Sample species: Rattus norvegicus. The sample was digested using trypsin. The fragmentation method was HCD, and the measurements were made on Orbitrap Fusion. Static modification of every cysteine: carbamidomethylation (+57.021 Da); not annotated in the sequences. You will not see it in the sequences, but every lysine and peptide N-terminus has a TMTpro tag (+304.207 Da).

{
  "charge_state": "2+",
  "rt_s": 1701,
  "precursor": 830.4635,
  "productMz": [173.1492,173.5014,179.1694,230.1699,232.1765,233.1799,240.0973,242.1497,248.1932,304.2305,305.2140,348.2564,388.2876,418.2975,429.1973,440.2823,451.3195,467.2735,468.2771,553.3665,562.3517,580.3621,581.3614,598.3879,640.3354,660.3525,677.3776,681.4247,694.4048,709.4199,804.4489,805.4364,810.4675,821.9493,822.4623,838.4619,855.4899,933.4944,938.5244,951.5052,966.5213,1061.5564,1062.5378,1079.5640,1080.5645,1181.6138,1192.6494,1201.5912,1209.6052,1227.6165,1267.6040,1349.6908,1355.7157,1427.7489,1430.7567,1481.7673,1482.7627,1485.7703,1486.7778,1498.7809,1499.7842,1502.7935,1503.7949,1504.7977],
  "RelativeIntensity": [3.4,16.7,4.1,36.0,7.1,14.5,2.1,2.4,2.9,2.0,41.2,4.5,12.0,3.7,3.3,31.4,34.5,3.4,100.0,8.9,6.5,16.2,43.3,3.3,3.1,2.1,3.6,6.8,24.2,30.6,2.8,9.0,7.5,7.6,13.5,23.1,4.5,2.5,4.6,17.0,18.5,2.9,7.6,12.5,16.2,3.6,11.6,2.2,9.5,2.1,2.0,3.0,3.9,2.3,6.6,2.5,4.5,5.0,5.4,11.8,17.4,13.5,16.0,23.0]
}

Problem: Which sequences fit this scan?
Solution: YIQEQNEK (secure)

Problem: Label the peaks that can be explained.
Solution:
451.3195 y1
580.3621 y2
694.4048 y3
822.4623 y4
951.5052 y5
1079.5640 y6
1192.6494 y7
468.2771 b1
581.3614 b2
709.4199 b3
838.4619 b4
966.5213 b5
1080.5645 b6
1209.6052 b7
562.3517 y2-H2O
677.3776 y3-NH3
804.4489 y4-H2O
805.4364 y4-NH3
933.4944 y5-H2O
1061.5564 y6-H2O
440.2823 a1
553.3665 a2
681.4247 a3
810.4675 a4
938.5244 a5
1181.6138 a7
821.9493 precursor-NH3^2+
242.1497 internal-IQ
305.2140 tag ion

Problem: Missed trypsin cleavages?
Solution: No missed cleavages.

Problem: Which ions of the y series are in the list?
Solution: y1, y2, y3, y4, y5, y6 and y7.